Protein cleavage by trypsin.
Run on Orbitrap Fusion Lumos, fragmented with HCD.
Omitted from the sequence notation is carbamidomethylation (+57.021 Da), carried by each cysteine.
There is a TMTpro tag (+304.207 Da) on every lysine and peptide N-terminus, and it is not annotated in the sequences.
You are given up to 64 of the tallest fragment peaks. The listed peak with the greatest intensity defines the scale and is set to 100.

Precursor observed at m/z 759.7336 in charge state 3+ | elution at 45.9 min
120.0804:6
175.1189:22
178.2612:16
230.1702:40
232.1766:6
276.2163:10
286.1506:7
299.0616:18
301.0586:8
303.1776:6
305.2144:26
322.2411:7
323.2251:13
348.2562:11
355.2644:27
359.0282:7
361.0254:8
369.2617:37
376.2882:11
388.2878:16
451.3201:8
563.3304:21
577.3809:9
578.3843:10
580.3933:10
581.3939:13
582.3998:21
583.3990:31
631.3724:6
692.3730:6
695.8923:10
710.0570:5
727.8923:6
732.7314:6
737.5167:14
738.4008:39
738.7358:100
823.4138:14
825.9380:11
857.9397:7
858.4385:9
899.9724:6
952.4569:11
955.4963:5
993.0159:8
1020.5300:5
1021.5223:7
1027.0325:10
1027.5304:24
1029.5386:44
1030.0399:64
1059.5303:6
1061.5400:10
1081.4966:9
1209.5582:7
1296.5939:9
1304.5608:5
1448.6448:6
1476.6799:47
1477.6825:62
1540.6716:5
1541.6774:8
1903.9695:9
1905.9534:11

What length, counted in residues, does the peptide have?
Residue count: 13.

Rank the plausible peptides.
KPM(+15.99)SQEEMEFIQR
Confidence in the match: very high

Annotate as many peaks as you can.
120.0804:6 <Imm-F>
175.1189:22 <y1>
178.2612:16 <?>
230.1702:40 <?>
232.1766:6 <?>
276.2163:10 <?>
286.1506:7 <y2-NH3>
299.0616:18 <?>
301.0586:8 <?>
303.1776:6 <y2>
305.2144:26 <tag ion>
322.2411:7 <?>
323.2251:13 <?>
348.2562:11 <?>
355.2644:27 <?>
359.0282:7 <?>
361.0254:8 <?>
369.2617:37 <b1 2+>
376.2882:11 <?>
388.2878:16 <?>
451.3201:8 <?>
563.3304:21 <y4>
577.3809:9 <?>
578.3843:10 <?>
580.3933:10 <?>
581.3939:13 <?>
582.3998:21 <?>
583.3990:31 <?>
631.3724:6 <?>
692.3730:6 <y5>
695.8923:10 <?>
710.0570:5 <?>
727.8923:6 <b7 2+>
732.7314:6 <?>
737.5167:14 <b1>
738.4008:39 <prec-CH4SO 3+>
738.7358:100 <prec-CH4SO 3+ iso1>
823.4138:14 <y6>
825.9380:11 <?>
857.9397:7 <b9 2+>
858.4385:9 <b9 2+ iso1>
899.9724:6 <?>
952.4569:11 <y7>
955.4963:5 <?>
993.0159:8 <?>
1020.5300:5 <?>
1021.5223:7 <?>
1027.0325:10 <?>
1027.5304:24 <?>
1029.5386:44 <?>
1030.0399:64 <?>
1059.5303:6 <?>
1061.5400:10 <?>
1081.4966:9 <y8>
1209.5582:7 <y9>
1296.5939:9 <y10>
1304.5608:5 <?>
1448.6448:6 <?>
1476.6799:47 <y12-CH4SO>
1477.6825:62 <y12-CH4SO iso1>
1540.6716:5 <y12>
1541.6774:8 <y12 iso1>
1903.9695:9 <?>
1905.9534:11 <?>

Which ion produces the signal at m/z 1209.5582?
m/z 1209.5582 corresponds to y9, i.e. the last 9 residues (QEEMEFIQR), charge 1+.